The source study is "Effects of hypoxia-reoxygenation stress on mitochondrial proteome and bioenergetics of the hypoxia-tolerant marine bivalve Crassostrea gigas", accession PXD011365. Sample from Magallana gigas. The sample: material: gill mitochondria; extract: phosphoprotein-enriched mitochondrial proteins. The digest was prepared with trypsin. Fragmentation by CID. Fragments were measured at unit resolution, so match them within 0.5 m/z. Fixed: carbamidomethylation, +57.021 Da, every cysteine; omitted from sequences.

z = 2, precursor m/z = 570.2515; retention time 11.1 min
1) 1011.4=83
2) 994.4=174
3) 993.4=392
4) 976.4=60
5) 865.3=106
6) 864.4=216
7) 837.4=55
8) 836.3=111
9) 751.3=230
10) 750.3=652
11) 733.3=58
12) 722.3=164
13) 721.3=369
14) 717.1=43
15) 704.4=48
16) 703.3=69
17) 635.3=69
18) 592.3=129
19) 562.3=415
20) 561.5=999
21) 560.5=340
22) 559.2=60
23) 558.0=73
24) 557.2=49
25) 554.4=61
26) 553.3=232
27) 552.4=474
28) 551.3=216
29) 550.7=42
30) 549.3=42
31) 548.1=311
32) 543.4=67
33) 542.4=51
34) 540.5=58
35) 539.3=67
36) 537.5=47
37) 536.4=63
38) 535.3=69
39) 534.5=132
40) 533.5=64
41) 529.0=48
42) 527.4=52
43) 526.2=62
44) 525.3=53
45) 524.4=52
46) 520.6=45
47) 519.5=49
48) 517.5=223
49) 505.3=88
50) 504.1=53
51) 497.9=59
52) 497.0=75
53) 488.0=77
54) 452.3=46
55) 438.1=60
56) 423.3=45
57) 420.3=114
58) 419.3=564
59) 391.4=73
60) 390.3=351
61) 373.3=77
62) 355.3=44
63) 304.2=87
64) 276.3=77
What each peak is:
ion	m/z
y3 +NEK	390.3
y4 +D	505.3
y5 +S	592.3
y6 +E	721.3
y7 +N[Deamidated]	836.3
b2 +RF	304.2
b3 +N[Deamidated]	419.3
b4 +E	548.1
b5 +S	635.3
b6 +D	750.3
b7 +N	864.4
b8 +E	993.4
y3-NH3	373.3
y6-H2O	703.3
b6-NH3	733.3
b8-NH3	976.4
precursor-H2O++	561.5
b3 13C	420.3
b4 13C	549.3
y6 13C	722.3
b6 13C	751.3
y7 13C	837.4
b7 13C	865.3
b8 13C	994.4
Shortlist:
1) RFN[Deamidated]ESDNEK, 99%
PTMs: deamidation on N3; Formula: C46H70N14O20; Bonds covered: 7 of 8